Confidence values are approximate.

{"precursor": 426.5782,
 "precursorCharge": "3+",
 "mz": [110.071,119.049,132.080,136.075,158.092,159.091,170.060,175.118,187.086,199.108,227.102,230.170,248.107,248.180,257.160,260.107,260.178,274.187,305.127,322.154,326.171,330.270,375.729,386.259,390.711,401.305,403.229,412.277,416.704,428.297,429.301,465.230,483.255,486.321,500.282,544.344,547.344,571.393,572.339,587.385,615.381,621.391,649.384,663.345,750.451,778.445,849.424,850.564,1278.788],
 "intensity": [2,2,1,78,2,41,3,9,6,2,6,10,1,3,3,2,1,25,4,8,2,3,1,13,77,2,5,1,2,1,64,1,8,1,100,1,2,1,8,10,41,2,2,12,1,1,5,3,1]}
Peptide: AK(+229.16)WYPEVR
Probability correct: 0.99
Mods: a TMT 6/10/11-plex tag on K2
Chemical formula: C58[13C]4H93N14[15N]O14
Mass error: -0.3 ppm
Matched intensity: 74%
Precursor neutral mass: 1276.713 Da
Peak annotations:
  500.282 y4+
  136.075 Y immonium
  429.301 b2+
  159.091 W immonium
  615.381 b3+
  274.187 y2+
  663.345 y5+
  587.385 a3+
  230.170 intact tag
  175.118 y1+
  483.255 y4-NH3+
  227.102 PE internal
  403.229 y3+
  849.424 y6+
  257.160 y2-NH3+
  199.108 PE-CO internal
  326.171 PEV internal
  158.092 y1-NH3+
  401.305 a2+
  416.704 y6-NH3++
  750.451 a4+
  544.344 K(+229.16)W internal
  412.277 b2-NH3+
  778.445 b4+

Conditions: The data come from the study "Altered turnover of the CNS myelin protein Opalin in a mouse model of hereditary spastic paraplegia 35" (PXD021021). Material from Mus musculus was analysed. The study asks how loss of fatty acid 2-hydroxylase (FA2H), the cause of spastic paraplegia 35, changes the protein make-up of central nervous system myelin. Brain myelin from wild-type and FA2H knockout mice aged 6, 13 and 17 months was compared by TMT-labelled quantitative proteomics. Sample conditions: material: brain myelin; mixed conditions: wild type and FA2H knockout at 6, 13 and 17 months. The digestion used trypsin. The instrument was LTQ Orbitrap Velos. Fragments with a clear isotope pattern were recalculated as singly charged ions.